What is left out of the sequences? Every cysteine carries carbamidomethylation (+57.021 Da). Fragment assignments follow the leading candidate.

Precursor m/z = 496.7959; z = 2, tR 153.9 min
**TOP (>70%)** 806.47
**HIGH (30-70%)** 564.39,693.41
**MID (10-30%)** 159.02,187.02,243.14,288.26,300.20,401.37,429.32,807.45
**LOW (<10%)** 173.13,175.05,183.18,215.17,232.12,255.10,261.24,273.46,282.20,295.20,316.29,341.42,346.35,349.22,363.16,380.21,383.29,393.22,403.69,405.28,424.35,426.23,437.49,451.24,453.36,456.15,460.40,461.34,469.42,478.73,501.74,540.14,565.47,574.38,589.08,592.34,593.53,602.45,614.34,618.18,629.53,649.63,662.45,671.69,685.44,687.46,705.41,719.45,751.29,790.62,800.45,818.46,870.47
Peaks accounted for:
159.02 → a2
175.05 → y1
187.02 → b2
282.20 → b3-H2O
288.26 → y2
300.20 → b3
383.29 → y3-H2O
401.37 → y3
429.32 → b4
564.39 → y4
565.47 → y4 isotope
574.38 → b5-H2O
592.34 → b5
687.46 → b6-H2O
693.41 → y5
705.41 → b6
800.45 → b7-H2O
806.47 → y6
807.45 → y6 isotope
818.46 → b7
Suggested sequence: SVLEYILR (confident, 99%)
Modified residues: none
Molecular formula: C46H77N11O13
Precursor error: +7.1 ppm
Explained intensity: 70%
Backbone bonds with an ion: 6 of 7
Residues whose order the peaks leave open: S1-V2

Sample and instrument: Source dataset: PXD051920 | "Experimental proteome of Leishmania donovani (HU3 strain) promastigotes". This sample is of Leishmania donovani origin. Conditions of this sample: strain: HU3; material: promastigote cells; time: mid-logarithmic growth phase; medium: RPMI with 10% fetal bovine serum and hemin. Digestion enzyme: trypsin. Instrument of acquisition: LTQ Orbitrap Velos. The fragment scans are low resolution (about ±0.5 m/z).